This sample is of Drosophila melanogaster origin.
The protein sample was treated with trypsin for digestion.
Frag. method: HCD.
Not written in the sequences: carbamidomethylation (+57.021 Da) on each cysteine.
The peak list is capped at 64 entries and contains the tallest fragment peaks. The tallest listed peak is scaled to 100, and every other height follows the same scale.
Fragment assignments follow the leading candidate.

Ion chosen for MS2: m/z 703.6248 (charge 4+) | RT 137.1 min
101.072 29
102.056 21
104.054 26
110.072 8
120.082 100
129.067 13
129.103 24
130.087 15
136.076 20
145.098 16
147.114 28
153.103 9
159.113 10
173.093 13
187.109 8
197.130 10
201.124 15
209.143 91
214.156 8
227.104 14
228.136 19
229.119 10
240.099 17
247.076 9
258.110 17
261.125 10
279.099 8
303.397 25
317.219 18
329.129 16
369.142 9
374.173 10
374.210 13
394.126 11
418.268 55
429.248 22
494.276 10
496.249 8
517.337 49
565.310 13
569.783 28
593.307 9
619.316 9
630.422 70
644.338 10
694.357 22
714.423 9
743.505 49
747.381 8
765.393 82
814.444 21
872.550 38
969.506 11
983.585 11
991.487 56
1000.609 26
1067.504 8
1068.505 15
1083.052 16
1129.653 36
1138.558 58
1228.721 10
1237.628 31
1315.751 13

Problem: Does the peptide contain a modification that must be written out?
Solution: No, there is none to report.

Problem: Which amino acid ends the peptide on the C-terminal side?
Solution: That is lysine (K).

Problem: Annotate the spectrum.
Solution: 147.11 (y1) | 317.22 (y3) | 159.11 (y3^2+) | 418.27 (y4) | 517.34 (y5) | 630.42 (y6) | 743.51 (y7) | 872.55 (y8) | 1000.61 (y9) | 1129.65 (y10) | 1228.72 (y11) | 1315.75 (y12) | 173.09 (b2) | 494.28 (b5) | 565.31 (b6) | 694.36 (b7) | 765.39 (b8) | 991.49 (b10) | 496.25 (b10^2+) | 1138.56 (b11) | 569.78 (b11^2+) | 1237.63 (b12) | 619.32 (b12^2+) | 129.10 (y1-H2O) | 130.09 (y1-NH3) | 201.12 (y4-NH3^2+) | 983.59 (y9-NH3) | 747.38 (b8-H2O) | 145.10 (a2) | 187.11 (int. SV) | 227.10 (int. PE) | 228.14 (int. VQ) | 229.12 (int. VE) | 240.10 (int. EQ-H2O) | 258.11 (int. EQ) | 374.17 (int. PEF) | 101.07 (Q immonium) | 102.06 (E immonium) | 104.05 (M immonium) | 110.07 (H immonium) | 120.08 (F immonium)

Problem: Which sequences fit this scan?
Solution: TAAIHAEAPEFVQMSVEQEILVTGIK - 99%
Probably mixed in: EGWLAEHMLILGITNPQGK (3+, m/z 703.04): 429.25 (y4) | 644.34 (y6) | 814.44 (y8) | 1067.50 (b9)